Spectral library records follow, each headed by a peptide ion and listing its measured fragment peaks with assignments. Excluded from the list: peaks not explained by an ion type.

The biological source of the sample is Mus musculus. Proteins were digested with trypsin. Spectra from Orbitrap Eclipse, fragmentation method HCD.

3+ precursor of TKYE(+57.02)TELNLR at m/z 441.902
102.055|182 [Imm-E]
136.076|437 [Imm-Y]
158.093|59 [y1-NH3]
175.119|398 [y1]
200.139|104 [int. LN-CO]
212.139|61 [b2-H2O]
228.135|104 [int. LN]
230.150|138 [b2]
271.177|89 [y2-NH3]
288.203|267 [y2]
322.140|141 [int. YE(+57.02)-CO]
331.661|54 [b5-H2O^2+]
350.135|169 [int. YE(+57.02)]
375.203|63 [b3-H2O]
385.220|238 [y3-NH3]
393.214|88 [b3]
402.246|999 [y3]
433.172|87 [int. YE(+57.02)T-H2O]
451.182|59 [int. YE(+57.02)T]
498.305|62 [y4-NH3]
515.331|918 [y4]
561.267|52 [b4-H2O]
579.277|89 [b4]
626.362|244 [y5-H2O]
644.372|322 [y5]
662.317|89 [b5-H2O]
680.322|58 [b5]
745.419|230 [y6]
809.364|61 [b6]
931.483|61 [y7]
Confidence: 90%